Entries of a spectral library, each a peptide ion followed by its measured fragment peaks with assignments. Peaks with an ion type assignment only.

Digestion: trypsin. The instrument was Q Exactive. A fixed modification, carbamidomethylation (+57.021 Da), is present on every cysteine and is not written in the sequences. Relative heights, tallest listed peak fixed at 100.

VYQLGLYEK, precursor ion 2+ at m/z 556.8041
84.045 12 immonium E-H2O
84.081 7 immonium K-NH3
86.097 45 immonium L/I
101.072 20 immonium Q
102.055 3 immonium E
129.103 12 y1-H2O
130.086 6 y1-NH3
136.076 100 immonium Y
143.118 1 internal LG-CO
147.113 14 y1
171.113 2 internal LG
235.144 55 a2
242.150 4 internal QL
258.145 10 y2-H2O
263.139 11 b2
265.119 3 internal YE-CO
275.103 3 internal YE-H2O
276.156 13 y2
284.197 4 internal LGL
292.129 13 internal YQ
293.114 9 internal YE
299.172 4 internal QLG
334.176 6 internal GLY
391.198 9 b3
405.213 1 internal YQL
412.256 3 internal QLGL
439.219 30 y3
462.235 2 internal YQLG
463.218 6 internal GLYE
552.304 6 y4
609.325 43 y5
722.408 40 y6
832.459 21 y7-H2O
833.442 38 y7-NH3
850.467 14 y7
1013.532 15 y8
Match confidence: firm, 99%

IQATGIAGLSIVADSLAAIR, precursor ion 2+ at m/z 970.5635
173.092 1 internal AT
175.119 6 y1
200.103 2 internal QA
201.123 2 internal LS
213.160 2 internal IV
225.123 3 b2-NH3
242.150 17 b2
254.150 1 internal TGI-H2O
272.160 2 internal TGI
313.187 8 b3
343.198 6 internal ATGI
358.171 2 internal QATG
359.240 3 y3
414.236 3 b4
430.277 2 y4
443.261 3 a5
453.246 6 b5-H2O
454.228 5 b5-NH3
471.257 7 b5
543.363 2 y5
556.346 4 a6
566.329 3 b6-H2O
567.320 2 b6-NH3
584.340 3 b6
630.394 37 y6
637.366 1 b7-H2O
694.387 3 b8-H2O
712.399 2 b8
745.420 8 y7
816.458 19 y8
915.526 28 y9
1028.610 20 y10
1097.628 1 y11-H2O
1115.643 63 y11
1228.726 19 y12
1267.736 2 y13-H2O
1268.727 2 y13-NH3
1285.747 83 y13
1338.776 4 y14-H2O
1356.786 100 y14
1469.868 13 y15
1526.891 30 y16
1627.938 24 y17
1698.977 27 y18
Match confidence: firm, 99%

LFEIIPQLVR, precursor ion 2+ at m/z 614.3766
86.095 56 immonium L/I
102.055 4 immonium E
120.081 34 immonium F
175.119 10 y1
183.149 4 internal IP-CO
199.181 3 internal II-CO
211.144 1 internal IP
215.139 6 internal EI-CO
227.176 2 internal II
233.165 40 a2
242.150 1 internal QL
243.134 2 internal EI
249.124 2 internal FE-CO
261.159 25 b2
277.119 12 internal FE
298.179 1 y5-NH3(2+)
306.695 3 y5(2+)
339.203 7 internal IPQ
390.203 31 b3
438.271 2 internal PQLV
475.292 4 y8-H2O(2+)
503.287 6 b4
595.356 7 y5-NH3
612.383 100 y5
725.468 37 y6
838.551 35 y7
949.580 3 y8-H2O
967.595 66 y8
1114.665 4 y9
Match confidence: firm, 99%

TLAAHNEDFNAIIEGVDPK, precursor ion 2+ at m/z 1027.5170
147.111 14 y1
187.144 5 a2
215.139 7 b2
226.155 20 y2-H2O
244.166 100 y2
252.109 3 internal HN
286.176 9 b3
359.194 3 y3
466.278 7 a5
476.263 2 b5-H2O
494.271 13 b5
515.282 13 y5
608.313 9 b6
644.326 7 y6
737.356 4 b7
757.409 10 y7
849.398 2 y15(2+)
852.385 8 b8
999.450 7 b9
1113.490 8 b10
1167.510 5 b11-NH3
1184.534 43 b11
1279.598 5 b12-H2O
1297.615 23 b12
1410.691 3 b13
1560.744 5 y14
1697.802 5 y15
1810.848 11 b17
Match confidence: firm, 99%